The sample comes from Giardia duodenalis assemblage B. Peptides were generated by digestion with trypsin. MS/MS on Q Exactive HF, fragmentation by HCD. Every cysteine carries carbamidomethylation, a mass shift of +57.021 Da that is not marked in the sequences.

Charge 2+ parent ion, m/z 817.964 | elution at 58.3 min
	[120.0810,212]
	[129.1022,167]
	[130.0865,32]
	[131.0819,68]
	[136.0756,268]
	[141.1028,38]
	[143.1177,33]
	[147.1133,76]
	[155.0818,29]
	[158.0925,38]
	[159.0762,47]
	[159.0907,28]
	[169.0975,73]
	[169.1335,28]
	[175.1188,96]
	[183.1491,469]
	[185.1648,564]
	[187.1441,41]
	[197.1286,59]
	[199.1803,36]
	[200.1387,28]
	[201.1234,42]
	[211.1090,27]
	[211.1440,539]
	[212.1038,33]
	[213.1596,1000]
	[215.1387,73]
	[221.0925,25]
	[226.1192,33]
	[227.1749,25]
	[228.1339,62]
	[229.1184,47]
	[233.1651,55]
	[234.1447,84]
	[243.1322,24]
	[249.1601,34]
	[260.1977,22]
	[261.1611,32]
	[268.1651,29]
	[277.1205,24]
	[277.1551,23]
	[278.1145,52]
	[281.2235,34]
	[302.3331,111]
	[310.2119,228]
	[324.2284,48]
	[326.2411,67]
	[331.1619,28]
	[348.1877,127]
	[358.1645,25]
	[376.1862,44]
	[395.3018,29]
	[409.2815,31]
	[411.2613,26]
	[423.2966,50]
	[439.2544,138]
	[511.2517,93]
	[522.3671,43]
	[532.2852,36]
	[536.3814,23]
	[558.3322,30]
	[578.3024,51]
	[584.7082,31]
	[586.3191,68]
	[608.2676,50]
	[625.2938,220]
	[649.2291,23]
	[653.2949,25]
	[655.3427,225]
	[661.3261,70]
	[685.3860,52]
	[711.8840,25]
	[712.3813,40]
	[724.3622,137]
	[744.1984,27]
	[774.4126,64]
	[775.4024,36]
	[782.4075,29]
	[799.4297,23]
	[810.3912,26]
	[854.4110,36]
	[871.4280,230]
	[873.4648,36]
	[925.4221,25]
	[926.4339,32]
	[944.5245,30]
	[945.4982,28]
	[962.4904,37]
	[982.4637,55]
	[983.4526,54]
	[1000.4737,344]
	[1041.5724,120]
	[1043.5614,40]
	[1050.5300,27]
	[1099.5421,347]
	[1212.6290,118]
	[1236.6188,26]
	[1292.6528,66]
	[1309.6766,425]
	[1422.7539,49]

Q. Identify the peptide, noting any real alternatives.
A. VLLPLVEFVNYNSK (firm, 99%)

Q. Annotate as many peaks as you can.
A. 120.0810 (immonium F), 129.1022 (y1-H2O), 130.0865 (y1-NH3), 136.0756 (immonium Y), 147.1133 (y1), 183.1491 (int. LP-CO), 185.1648 (a2), 199.1803 (int. LL-CO), 201.1234 (int. VE-CO), 211.1090 (int. VE-H2O), 211.1440 (int. LP), 213.1596 (b2), 227.1749 (int. LL), 229.1184 (int. VE), 234.1447 (y2), 277.1205 (int. EF), 278.1145 (int. NY), 310.2119 (int. PLV), 324.2284 (int. LLP), 326.2411 (b3), 331.1619 (y3-NH3), 348.1877 (y3), 376.1862 (int. VEF), 395.3018 (a4), 423.2966 (b4), 439.2544 (int. PLVE), 511.2517 (y4), 536.3814 (b5), 586.3191 (int. PLVEF), 608.2676 (y5-NH3), 625.2938 (y5), 655.3427 (y11^2), 711.8840 (y12^2), 712.3813 (y12^2 13C), 724.3622 (y6), 854.4110 (y7-NH3), 871.4280 (y7), 982.4637 (y8-H2O), 983.4526 (y8-NH3), 1000.4737 (y8), 1099.5421 (y9), 1212.6290 (y10), 1292.6528 (y11-NH3), 1309.6766 (y11), 1422.7539 (y12)

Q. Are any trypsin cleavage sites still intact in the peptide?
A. No missed cleavages.